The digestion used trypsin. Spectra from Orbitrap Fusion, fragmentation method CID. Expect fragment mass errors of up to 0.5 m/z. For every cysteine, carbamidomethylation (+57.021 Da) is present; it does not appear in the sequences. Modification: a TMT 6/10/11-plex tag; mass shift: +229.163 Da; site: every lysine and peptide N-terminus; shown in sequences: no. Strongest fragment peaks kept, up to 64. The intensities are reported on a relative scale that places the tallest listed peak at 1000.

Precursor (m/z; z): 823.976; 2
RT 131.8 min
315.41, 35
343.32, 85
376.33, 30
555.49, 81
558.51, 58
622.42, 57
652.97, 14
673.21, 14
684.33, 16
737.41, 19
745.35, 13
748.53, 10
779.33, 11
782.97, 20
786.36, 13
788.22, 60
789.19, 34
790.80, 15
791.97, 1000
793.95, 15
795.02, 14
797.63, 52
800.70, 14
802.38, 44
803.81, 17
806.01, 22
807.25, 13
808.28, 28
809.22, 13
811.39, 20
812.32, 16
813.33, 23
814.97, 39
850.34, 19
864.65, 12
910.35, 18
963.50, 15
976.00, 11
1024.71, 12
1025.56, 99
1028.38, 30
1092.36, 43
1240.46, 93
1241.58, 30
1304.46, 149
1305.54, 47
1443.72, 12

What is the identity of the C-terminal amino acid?
Lysine, K.

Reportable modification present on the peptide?
Yes, specifically oxidation on M8.

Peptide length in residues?
Number of residues: 10.

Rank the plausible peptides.
- IPDEIIDM[Oxidation]VK 0.99

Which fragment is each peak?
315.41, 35 [a1]
343.32, 85 [b1]
376.33, 30 [y1]
555.49, 81 [b3]
558.51, 58 [?]
622.42, 57 [y3]
652.97, 14 [?]
673.21, 14 [?]
684.33, 16 [?]
737.41, 19 [?]
745.35, 13 [?]
748.53, 10 [?]
779.33, 11 [?]
782.97, 20 [?]
786.36, 13 [?]
788.22, 60 [?]
789.19, 34 [?]
790.80, 15 [?]
791.97, 1000 [?]
793.95, 15 [?]
795.02, 14 [?]
797.63, 52 [b5]
800.70, 14 [?]
802.38, 44 [?]
803.81, 17 [?]
806.01, 22 [?]
807.25, 13 [?]
808.28, 28 [?]
809.22, 13 [?]
811.39, 20 [?]
812.32, 16 [?]
813.33, 23 [?]
814.97, 39 [precursor-H2O++]
850.34, 19 [?]
864.65, 12 [?]
910.35, 18 [?]
963.50, 15 [?]
976.00, 11 [?]
1024.71, 12 [?]
1025.56, 99 [b7]
1028.38, 30 [?]
1092.36, 43 [?]
1240.46, 93 [?]
1241.58, 30 [?]
1304.46, 149 [y9]
1305.54, 47 [y9 isotope]
1443.72, 12 [?]

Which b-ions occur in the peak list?
b1, b3, b5 and b7.

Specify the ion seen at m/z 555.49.
m/z 555.49 represents b3, namely the first 3 residues (IPD), charge 1+.

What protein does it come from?
U6 snRNA-associated Sm-like protein LSm4 (LSM4, Q9Y4Z0), residues 71 to 80.

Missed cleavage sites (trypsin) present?
No missed cleavages.